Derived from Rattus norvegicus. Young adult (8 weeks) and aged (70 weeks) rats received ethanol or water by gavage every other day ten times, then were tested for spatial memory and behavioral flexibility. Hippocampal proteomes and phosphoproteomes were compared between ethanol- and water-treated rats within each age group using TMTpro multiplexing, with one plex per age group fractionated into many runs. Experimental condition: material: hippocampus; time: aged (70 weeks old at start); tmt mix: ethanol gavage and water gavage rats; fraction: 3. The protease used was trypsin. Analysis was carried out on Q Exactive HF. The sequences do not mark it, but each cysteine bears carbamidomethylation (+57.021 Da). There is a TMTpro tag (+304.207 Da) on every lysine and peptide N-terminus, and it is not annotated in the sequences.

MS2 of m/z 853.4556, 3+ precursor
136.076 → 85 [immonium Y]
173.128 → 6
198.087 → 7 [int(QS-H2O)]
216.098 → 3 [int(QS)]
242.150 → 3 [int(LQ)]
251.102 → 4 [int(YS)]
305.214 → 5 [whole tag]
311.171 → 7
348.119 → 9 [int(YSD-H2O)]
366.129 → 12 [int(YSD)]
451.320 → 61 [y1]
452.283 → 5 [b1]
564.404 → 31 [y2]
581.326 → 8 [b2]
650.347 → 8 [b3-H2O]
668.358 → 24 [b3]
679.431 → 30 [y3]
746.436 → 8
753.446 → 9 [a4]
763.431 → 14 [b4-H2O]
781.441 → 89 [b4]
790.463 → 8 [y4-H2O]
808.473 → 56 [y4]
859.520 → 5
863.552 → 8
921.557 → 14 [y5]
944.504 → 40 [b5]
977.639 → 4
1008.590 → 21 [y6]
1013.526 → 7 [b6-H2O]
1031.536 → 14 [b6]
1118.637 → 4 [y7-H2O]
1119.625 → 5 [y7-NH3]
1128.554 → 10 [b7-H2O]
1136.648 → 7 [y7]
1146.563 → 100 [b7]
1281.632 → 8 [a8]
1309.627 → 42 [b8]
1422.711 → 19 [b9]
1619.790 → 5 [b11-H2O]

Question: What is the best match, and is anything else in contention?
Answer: FESIYSDYLQSIEDIK
Chance of being right: 0.99

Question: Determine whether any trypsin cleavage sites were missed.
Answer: No, none.

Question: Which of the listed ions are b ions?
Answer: b1, b2, b3, b4, b5, b6, b7, b8 and b9.